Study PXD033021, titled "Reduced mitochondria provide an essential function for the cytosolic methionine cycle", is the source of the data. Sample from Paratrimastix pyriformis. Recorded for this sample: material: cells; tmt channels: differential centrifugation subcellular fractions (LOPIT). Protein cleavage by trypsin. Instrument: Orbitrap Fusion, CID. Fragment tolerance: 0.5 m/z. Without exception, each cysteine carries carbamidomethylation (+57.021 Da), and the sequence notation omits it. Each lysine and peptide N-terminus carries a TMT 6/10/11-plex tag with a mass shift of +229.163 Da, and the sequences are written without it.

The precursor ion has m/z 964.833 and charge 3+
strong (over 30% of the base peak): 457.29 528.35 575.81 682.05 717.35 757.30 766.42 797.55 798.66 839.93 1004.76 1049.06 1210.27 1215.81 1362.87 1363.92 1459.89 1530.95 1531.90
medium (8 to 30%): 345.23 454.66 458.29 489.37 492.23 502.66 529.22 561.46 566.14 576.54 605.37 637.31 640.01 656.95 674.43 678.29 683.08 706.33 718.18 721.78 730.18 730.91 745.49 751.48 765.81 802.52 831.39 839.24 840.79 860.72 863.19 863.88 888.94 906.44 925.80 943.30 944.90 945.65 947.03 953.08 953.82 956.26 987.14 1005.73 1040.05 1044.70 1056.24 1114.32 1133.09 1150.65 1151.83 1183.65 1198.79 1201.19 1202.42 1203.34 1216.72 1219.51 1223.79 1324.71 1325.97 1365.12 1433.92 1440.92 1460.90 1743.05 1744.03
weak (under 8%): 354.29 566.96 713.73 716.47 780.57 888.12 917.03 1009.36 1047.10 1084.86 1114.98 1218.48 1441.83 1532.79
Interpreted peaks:
mz,ion
457.29,y5+
528.35,y6+ +A
797.55,y9+ +PAT
1150.65,y12+ +PQQ
1362.87,y14+ +PD
682.05,y14++
1433.92,y15+ +A
717.35,y15++
561.46,b3+ +FAL
674.43,b4+ +L
745.49,b5+ +A
860.72,b6+ +D
1004.76,b8+ +GS
1215.81,b10+ +PN
1459.89,b12+ +PF
1530.95,b13+ +A
1743.05,b15+ +PD
780.57,y9-NH3+
1198.79,b10-NH3+
757.30,b13-H2O++
863.19,b15-H2O++
458.29,y5+ isotope
529.22,y6+ isotope
798.66,y9+ isotope
1005.73,b8+ isotope
1151.83,y12+ isotope
1216.72,b10+ isotope
1363.92,y14+ isotope
1460.90,b12+ isotope
1531.90,b13+ isotope
Possible identities: {"FALLADGSPNPFAPDPQQPATAPGGAR": 0.99}
PTMs: only the fixed ones; Elemental formula: C127[13C]4H199N34[15N]O39; Calculated mass: 2891.4769 Da; Explained intensity: 47%; Bonds covered: 12 of 26; Precursor neutral mass: 2891.477 Da; Stretches of unproven order: F1-L3, G7-S8, P9-N10, P11-F12, P14-D15, P16-Q18, P19-T21, P23-R27